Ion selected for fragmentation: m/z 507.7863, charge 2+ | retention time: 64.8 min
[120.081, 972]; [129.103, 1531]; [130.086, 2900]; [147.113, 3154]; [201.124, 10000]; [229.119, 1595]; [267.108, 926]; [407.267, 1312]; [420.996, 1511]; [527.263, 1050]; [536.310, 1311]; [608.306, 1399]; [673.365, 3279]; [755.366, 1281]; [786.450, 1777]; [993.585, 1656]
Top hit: DLLHEFLK
Chance of being right: 0.99
Molecular formula: C48H75N11O13; Calculated mass: 1013.5546 Da; Error: +3.4 ppm; Share of listed intensity explained: 91%; Bond coverage: 6 of 7; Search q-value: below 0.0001; Protein match: Flagellar transcriptional regulator FtcR (BruAb2_0748, Q577N4); Organism: Brucella abortus
Assigned peaks: imm F at 120.081, y1-H2O at 129.103, y1-NH3 at 130.086, y1 at 147.113, a2 at 201.124, b2 at 229.119, internal HE at 267.108, y3 at 407.267, internal LHEF at 527.263, y4 at 536.310, b5 at 608.306, y5 at 673.365, b6 at 755.366, y6 at 786.450

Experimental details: organism=Brucella abortus. Enzyme used for proteolysis: trypsin. Tandem mass spectra were obtained on Q Exactive.